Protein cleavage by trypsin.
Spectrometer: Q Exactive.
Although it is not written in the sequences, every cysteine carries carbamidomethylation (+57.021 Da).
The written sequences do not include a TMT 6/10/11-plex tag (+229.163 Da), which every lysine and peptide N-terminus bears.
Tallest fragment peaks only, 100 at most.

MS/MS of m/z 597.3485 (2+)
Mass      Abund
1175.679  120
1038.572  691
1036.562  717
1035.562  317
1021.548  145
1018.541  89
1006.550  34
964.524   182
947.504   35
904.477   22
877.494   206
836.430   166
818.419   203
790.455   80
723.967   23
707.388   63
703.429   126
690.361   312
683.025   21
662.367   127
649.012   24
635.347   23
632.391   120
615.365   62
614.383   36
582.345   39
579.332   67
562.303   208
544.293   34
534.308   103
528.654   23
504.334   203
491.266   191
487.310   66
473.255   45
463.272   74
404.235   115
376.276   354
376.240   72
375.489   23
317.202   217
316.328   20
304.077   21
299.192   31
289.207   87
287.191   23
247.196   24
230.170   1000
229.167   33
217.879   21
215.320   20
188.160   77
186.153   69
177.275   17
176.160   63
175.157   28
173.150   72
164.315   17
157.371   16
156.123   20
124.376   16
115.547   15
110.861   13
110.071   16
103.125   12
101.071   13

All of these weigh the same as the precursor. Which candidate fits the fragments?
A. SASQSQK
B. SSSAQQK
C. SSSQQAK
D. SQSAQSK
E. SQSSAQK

Selected: B, SSSAQQK. In terms of matched b and y ions, the counts are 6 for A, 12 for B, 8 for C, 4 for D and 6 for E.

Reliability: 99%
Peak identities: 101.07: Q immonium | 230.17: cleaved tag | 289.21: a1 | 317.20: b1 | 376.24: a2 | 376.28: y1 | 404.24: b2 | 463.27: a3 | 473.26: b3-H2O | 487.31: y2-NH3 | 491.27: b3 | 504.33: y2 | 534.31: a4 | 544.29: b4-H2O | 562.30: b4 | 614.38: y3-H2O | 615.37: y3-NH3 | 632.39: y3 | 662.37: a5 | 690.36: b5 | 703.43: y4 | 790.46: y5 | 818.42: b6 | 877.49: y6